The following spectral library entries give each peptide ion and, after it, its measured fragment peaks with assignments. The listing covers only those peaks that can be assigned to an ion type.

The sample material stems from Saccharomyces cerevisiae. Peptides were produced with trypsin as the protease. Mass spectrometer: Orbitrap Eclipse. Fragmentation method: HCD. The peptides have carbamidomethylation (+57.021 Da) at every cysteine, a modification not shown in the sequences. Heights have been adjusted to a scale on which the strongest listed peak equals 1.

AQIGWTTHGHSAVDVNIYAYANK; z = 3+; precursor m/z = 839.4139
183.076 ... 0.30 = b2-NH3
200.102 ... 1.00 = b2
261.155 ... 0.13 = y2
313.185 ... 0.10 = b3
332.193 ... 0.19 = y3
370.209 ... 0.05 = b4
495.254 ... 0.24 = y4
566.290 ... 0.24 = y5
579.778 ... 0.06 = b11-H2O^2+
615.294 ... 0.07 = b12-H2O^2+
624.296 ... 0.06 = b12^2+
729.354 ... 0.39 = y6
731.349 ... 0.20 = b14^2+
833.745 ... 0.08 = p-NH3^3+
842.432 ... 0.09 = y7
894.438 ... 0.09 = b17^2+
930.447 ... 0.08 = y17^2+
956.479 ... 0.25 = y8
967.459 ... 0.07 = b18-NH3^2+
980.980 ... 0.23 = y18^2+
1055.547 ... 0.12 = y9
1074.016 ... 0.12 = y19^2+
1093.527 ... 0.06 = y20-H2O^2+
1094.015 ... 0.09 = y20-NH3^2+
1102.524 ... 0.57 = y20^2+
1150.056 ... 0.06 = y21-H2O^2+
1150.556 ... 0.18 = y21-NH3^2+
1159.068 ... 0.46 = y21^2+
1170.574 ... 0.26 = y10
1269.631 ... 0.09 = y11
1340.675 ... 0.10 = y12
1427.712 ... 0.08 = y13
1428.705 ... 0.11 = y13 M+1
Reliability: confident, 99%

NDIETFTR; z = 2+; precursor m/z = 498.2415
175.118 ... 0.08 = y1
202.082 ... 0.12 = a2
230.076 ... 0.39 = b2
343.160 ... 0.13 = b3
423.237 ... 0.14 = y3
524.280 ... 0.47 = y4
635.313 ... 0.17 = y5-H2O
653.324 ... 1.00 = y5
766.405 ... 0.44 = y6
881.442 ... 0.09 = y7
Reliability: confident, 99%